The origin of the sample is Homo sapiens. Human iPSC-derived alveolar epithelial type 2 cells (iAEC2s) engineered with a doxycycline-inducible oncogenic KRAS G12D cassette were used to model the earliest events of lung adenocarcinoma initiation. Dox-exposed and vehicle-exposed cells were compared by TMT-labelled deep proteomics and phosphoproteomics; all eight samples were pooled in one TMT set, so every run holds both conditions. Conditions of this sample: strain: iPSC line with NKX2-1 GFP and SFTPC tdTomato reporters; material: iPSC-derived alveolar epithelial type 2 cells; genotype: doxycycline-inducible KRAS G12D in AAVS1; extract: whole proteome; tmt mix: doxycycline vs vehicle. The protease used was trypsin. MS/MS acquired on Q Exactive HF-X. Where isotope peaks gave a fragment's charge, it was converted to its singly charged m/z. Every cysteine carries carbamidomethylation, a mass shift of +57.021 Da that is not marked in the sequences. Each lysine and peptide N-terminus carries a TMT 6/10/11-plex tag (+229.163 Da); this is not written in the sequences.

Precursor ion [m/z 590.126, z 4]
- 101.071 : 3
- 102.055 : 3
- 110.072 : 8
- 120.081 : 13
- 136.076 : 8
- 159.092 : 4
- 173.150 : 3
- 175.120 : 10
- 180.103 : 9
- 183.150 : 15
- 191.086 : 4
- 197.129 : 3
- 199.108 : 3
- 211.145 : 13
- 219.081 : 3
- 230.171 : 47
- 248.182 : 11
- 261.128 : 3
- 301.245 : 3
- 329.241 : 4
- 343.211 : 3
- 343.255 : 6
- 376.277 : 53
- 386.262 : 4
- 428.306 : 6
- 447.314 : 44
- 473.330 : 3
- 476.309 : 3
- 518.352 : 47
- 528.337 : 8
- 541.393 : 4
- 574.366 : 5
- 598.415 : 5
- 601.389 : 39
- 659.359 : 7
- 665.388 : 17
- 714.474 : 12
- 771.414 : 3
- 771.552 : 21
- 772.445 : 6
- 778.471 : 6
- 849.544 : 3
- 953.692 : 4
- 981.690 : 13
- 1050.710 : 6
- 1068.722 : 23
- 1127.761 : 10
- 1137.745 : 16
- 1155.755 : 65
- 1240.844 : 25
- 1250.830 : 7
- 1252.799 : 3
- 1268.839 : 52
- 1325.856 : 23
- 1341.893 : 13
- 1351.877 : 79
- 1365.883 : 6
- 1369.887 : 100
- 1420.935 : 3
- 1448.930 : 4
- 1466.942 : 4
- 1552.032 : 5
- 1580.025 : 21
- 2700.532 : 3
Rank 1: LAKPLSSLTPLIM(ox)AAK
ID confidence: high, 99%
Elemental formula: C100[13C]12H196N21[15N]3O27S | Calculated monoisotopic mass: 2356.4736 Da | Explained intensity: 81% | Cleavages seen: 13 of 15 | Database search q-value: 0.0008 | Protein: Serine/threonine-protein kinase PAK 2 (PAK2, Q13177) | Protein positions: 502-517 | Taxon: Homo sapiens | Precursor neutral mass: 2356.475 Da
Marked peaks:
- y1 +K, 376.277
- y2 +A, 447.314
- y3 +A, 518.352
- y4 +M(ox), 665.388
- y5 +I, 778.471
- b1 +L, 343.255
- b3 +AK, 771.552
- b5 +PL, 981.690
- b6 +S, 1068.722
- b7 +S, 1155.755
- b8 +L, 1268.839
- b9 +T, 1369.887
- b10 +P, 1466.942
- b11 +L, 1580.025
- y4-CH4SO, 601.389
- y5-CH4SO, 714.474
- b6-H2O, 1050.710
- b7-H2O, 1137.745
- b8-H2O, 1250.830
- b9-H2O, 1351.877
- b10-H2O, 1448.930
- a5, 953.692
- a7, 1127.761
- a8, 1240.844
- a9, 1341.893
- a11, 1552.032
- int PL-CO, 183.150
- int M(ox)A-CO, 191.086
- int TP, 199.108
- int PL, 211.145
- int M(ox)A, 219.081
- int IM(ox), 261.128
- intact tag, 230.171